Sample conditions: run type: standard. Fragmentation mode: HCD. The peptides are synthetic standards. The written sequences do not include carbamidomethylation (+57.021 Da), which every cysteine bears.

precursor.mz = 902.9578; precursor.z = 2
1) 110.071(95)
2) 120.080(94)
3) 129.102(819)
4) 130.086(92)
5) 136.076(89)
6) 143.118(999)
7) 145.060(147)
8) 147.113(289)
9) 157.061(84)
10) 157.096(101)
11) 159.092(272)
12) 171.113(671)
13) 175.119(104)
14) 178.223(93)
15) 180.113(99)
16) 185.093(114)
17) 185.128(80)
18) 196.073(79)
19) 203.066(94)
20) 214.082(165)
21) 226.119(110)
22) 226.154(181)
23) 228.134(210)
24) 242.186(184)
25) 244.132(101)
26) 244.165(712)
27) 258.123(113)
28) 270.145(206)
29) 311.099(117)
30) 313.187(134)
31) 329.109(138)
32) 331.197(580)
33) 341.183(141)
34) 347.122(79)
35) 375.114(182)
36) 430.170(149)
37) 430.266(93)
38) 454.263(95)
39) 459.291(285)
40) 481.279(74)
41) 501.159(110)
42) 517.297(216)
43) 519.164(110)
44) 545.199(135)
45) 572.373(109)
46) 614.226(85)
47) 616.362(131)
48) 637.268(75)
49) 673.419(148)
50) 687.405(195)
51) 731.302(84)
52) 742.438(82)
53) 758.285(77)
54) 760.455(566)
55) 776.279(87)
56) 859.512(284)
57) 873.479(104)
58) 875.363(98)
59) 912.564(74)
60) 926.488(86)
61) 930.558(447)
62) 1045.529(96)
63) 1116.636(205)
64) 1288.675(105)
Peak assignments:
ion	m/z
y1	147.113
y2	244.165
y3	331.197
y4	459.291
y5	572.373
y6	673.419
y7	760.455
y9	930.558
y10	1116.636
y12	1288.675
b2	171.113
b3	228.134
y1-H2O	129.102
y1-NH3	130.086
y2-H2O	226.154
y3-H2O	313.187
y7-H2O	742.438
a2	143.118
int(GS)	145.060
int(VG)	157.096
int(SP)	185.093
int(SD)	203.066
int(LK)	242.186
int(WA)	258.123
int(GSSD)	347.122
int(SDGD)	375.114
int(GDWA)	430.170
int(STLK)	430.266
imm(W)	159.092
Putative peptide: AVGSSDGDWAVSTLKSPK (0.99)
Formula: C78H125N21O28
Calculated monoisotopic mass: 1803.9003 Da
Precursor mass error: +0.4 ppm
Intensity explained: 67%
Measured neutral mass: 1803.901 Da
Order not fixed by the main ion series: A1-V2, S4-D6, G7-D8, A10-V11